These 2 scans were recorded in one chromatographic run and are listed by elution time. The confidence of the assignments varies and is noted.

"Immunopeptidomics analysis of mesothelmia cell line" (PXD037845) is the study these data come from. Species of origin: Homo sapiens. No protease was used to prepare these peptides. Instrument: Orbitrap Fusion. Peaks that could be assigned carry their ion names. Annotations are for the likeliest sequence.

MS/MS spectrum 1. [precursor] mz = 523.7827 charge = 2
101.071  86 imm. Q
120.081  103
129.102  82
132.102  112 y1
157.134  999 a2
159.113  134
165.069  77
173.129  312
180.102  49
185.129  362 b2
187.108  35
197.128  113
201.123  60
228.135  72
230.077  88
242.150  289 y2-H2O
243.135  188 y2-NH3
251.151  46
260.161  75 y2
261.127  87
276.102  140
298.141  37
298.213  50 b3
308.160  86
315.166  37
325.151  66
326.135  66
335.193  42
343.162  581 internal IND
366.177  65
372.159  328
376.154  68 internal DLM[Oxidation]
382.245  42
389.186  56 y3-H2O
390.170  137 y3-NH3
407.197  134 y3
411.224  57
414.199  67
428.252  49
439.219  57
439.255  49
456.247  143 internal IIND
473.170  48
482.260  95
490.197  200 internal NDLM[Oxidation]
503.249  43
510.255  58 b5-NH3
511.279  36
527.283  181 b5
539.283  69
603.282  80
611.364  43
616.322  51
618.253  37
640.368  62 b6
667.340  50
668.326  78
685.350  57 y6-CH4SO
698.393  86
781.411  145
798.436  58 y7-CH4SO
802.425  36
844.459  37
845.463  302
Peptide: AIINDLM[Oxidation]QL
Est. probability: 0.98
Calculated mass: 1045.5478 Da
Mass error: +2.9 ppm
Taxon: Homo sapiens
Residues the ladder does not order: A1-I2, N4-D5

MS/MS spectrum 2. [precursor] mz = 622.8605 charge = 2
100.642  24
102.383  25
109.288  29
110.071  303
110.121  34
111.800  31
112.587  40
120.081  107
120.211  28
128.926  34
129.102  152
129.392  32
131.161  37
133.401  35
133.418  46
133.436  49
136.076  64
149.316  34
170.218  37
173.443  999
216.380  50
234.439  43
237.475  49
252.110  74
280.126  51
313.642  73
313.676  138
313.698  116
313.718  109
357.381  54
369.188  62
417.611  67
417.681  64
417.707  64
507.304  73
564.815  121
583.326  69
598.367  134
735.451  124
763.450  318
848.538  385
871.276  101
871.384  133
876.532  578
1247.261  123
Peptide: unidentified